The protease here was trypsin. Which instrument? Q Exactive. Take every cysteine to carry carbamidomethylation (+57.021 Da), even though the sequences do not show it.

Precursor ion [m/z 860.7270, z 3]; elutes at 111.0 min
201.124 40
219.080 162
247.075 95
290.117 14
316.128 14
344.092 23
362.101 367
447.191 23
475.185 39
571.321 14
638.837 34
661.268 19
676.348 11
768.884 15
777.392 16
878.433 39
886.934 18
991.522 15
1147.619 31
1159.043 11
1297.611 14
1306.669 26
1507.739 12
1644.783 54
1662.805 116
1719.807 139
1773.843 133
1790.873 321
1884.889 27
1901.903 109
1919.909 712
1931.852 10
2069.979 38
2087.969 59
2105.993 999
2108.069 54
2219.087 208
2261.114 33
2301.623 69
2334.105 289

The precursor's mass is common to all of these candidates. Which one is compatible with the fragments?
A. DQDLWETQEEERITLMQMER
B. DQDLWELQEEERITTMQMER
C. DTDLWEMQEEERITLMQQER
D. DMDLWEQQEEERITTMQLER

D, i.e. DMDLWEQQEEERITTMQLER. Series b and y, matched ions: 1 for A, 0 for B, 0 for C and 16 for D.

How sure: high
Annotation: 219.080 [a2]; 247.075 [b2]; 316.128 [int WE]; 344.092 [b3-H2O]; 362.101 [b3]; 447.191 [a4]; 475.185 [b4]; 638.837 [y10++]; 661.268 [b5]; 676.348 [y5]; 777.392 [y6]; 878.433 [y7]; 886.934 [y14-H2O++]; 991.522 [y8]; 1147.619 [y9]; 1159.043 [y18-NH3++]; 1644.783 [y13-H2O]; 1662.805 [y13]; 1773.843 [y14-NH3]; 1790.873 [y14]; 1901.903 [y15-H2O]; 1919.909 [y15]; 2087.969 [y16-H2O]; 2105.993 [y16]; 2219.087 [y17]; 2334.105 [y18]